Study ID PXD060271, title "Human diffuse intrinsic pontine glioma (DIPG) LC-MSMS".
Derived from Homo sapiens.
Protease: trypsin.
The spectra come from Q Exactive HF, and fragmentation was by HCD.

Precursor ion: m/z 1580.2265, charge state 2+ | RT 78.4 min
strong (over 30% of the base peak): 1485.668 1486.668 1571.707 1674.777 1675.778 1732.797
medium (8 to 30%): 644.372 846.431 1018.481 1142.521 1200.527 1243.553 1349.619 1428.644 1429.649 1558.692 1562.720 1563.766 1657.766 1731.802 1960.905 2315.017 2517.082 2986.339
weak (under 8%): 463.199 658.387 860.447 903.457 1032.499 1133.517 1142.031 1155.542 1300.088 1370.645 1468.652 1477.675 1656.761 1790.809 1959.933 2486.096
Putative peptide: FWEVISDEH[+57.0215]GIDPTGTYHGDSDLQLDR - less likely; or FWEVISDE[+57.0215]HGIDPTGTYHGDSDLQLDR - less likely
Precursor neutral mass: 3158.438 Da
Annotated peaks, taking the likeliest candidate:
y5	644.372
y7	846.431
y9	1018.481
y10	1155.542
y15	1674.777
y18	1959.933
y20++	1142.031
b3	463.199
b9	1200.527
b11	1370.645
b12	1485.668
y15-H2O	1656.761
y15-NH3	1657.766
y20-NH3++	1133.517
precursor-NH3++	1571.707
b12 13C	1486.668
y15 13C	1675.778